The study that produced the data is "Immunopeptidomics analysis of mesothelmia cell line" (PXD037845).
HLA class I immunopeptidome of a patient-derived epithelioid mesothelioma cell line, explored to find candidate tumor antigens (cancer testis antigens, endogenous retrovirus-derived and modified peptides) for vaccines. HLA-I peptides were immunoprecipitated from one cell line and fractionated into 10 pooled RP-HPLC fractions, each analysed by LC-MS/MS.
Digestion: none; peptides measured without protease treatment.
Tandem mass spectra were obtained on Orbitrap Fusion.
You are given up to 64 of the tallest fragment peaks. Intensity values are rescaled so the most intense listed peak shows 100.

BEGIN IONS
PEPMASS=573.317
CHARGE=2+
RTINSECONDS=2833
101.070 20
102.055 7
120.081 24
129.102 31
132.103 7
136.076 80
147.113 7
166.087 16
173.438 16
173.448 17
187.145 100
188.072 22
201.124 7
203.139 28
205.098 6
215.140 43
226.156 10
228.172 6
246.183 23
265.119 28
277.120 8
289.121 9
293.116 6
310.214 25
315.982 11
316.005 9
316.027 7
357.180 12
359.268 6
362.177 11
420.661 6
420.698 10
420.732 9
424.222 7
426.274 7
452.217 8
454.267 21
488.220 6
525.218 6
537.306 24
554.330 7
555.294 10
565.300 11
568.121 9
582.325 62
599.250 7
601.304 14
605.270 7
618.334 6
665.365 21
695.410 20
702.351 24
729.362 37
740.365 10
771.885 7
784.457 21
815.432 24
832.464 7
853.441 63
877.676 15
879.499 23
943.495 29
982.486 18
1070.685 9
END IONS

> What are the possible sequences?
  TIM[+15.9949]PKDIQLA (0.99)

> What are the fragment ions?
101.070 imm Q, 187.145 a2+, 203.139 y2+, 215.140 b2+, 357.180 DIQ internal, 362.177 b3+, 426.274 y4-H2O+, 454.267 PKDI internal, 488.220 M[+15.9949]PKD internal, 582.325 PKDIQ internal, 695.410 PKDIQL internal, 702.351 b6+, 784.457 y7+, 815.432 b7+, 879.499 b8-CH4SO+, 943.495 b8+